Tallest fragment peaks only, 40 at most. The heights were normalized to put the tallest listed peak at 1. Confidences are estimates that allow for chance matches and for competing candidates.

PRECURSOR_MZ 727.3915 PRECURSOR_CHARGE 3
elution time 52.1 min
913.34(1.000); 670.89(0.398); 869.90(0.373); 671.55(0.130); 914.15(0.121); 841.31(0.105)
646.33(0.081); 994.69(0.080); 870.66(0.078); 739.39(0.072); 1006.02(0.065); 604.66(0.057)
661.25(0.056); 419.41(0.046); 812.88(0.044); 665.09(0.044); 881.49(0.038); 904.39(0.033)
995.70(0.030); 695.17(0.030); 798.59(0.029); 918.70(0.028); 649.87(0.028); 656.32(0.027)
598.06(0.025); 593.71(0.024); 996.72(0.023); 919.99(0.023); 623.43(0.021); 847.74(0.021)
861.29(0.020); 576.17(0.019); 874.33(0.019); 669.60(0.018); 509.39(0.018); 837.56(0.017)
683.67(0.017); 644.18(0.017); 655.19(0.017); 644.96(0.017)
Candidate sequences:
- GLK(cam)SGGFGVIGRPVSYEPFR | toss-up, 50%
- (cam)-GLKSGGFGVIGRPVSYEPFR | long shot, 35%
The peaks do not settle the modification site.
Source protein: Period circadian protein (per, P07663)
Observed mass: 2179.153 Da
What each peak is (top candidate):
419.41: y3
604.66: y10 2+
661.25: y11 2+
670.89: y18 3+
798.59: y6
841.31: y15 2+
869.90: y16 2+
913.34: y17 2+
994.69: y8
995.70: y8 isotope

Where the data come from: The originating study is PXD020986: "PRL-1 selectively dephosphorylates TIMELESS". Origin (species): Drosophila melanogaster. The proteins underwent trypsin digestion. The measurements used LTQ Orbitrap Elite as the mass spectrometer and CID for fragmentation. The fragment scans are low resolution (about ±0.5 m/z).